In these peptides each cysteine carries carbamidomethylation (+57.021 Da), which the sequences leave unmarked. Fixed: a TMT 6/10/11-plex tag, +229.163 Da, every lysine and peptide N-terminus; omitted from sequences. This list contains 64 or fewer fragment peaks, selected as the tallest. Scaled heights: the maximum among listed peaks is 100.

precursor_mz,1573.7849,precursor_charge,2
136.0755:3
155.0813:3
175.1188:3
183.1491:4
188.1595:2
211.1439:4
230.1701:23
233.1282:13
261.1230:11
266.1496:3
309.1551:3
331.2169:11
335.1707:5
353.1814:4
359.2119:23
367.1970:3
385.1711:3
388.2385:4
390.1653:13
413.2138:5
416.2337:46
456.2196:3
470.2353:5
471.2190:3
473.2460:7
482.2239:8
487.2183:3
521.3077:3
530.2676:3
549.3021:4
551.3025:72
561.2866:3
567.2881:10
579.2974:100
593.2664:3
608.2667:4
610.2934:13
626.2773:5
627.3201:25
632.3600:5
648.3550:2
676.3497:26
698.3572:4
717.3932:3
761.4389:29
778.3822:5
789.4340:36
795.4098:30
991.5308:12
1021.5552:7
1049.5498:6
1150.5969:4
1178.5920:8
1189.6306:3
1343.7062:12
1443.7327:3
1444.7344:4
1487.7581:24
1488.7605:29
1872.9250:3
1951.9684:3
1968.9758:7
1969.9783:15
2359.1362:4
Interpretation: EGYPLPYEPPATDGSPGPTPVPAPGPGSGR, 99%
Mods: only the fixed ones
Molecular formula: C139[13C]4H213N34[15N]O45
Calculated mass: 3145.5559 Da
Error: -0.2 ppm
Intensity explained: 92%
Source protein: Disks large-associated protein 3 (Dlgap3, Q6PFD5)
Residues the ladder does not order: P6-Y7, P9-A11, T12-D13, G14-S15, P16-G17, P18-T19, P20-V21, P26-G29
Peak assignments:
b3 579.30
a3 551.30
b2 416.23
b5 789.43
y9 795.41
a5 761.44
y17 isotope 1488.76
b4 676.35
y7 627.32
y17 1487.76
intact tag 230.17
b1 359.21
y22 isotope 1969.98
int(YP-28) 233.13
y7-17 610.29
int(PYE) 390.17
y11 991.53
y15 1343.71
int(YP) 261.12
a1 331.22
int(PPATD) 482.22
b8 1178.59
a7 1021.56
y5 473.25
y22 1968.98
b7 1049.55
y9-17 778.38
a2 388.24
int(PL-28) 183.15
int(PL) 211.14
int(PGPT) 353.18
int(PGPTPV) 549.30
a8 1150.60
y8 698.36
b11 isotope 1444.73
y1 175.12
y5-17 456.22
int(PYEP) 487.22
int(PPAT) 367.20
y13 1189.63
int(PPA) 266.15
y6 530.27
int(PGPG) 309.16
int(PG) 155.08
b3-18 561.29
b11 1443.73
Imm-Y 136.08
int(PATD) 385.17
a4 648.36

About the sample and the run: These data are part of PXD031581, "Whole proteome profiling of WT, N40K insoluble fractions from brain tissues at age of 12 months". Taxon: Mus musculus. Conditions of this sample: run type: fraction series; material: hippocampus; time: 12 months of age; extract: RIPA-insoluble fraction (8 M urea, 2% SDS); tmt mix: wild type and N40K transgenic; fraction: 30. Digestion of the proteins employed trypsin. Spectra were recorded on Q Exactive HF using HCD fragmentation.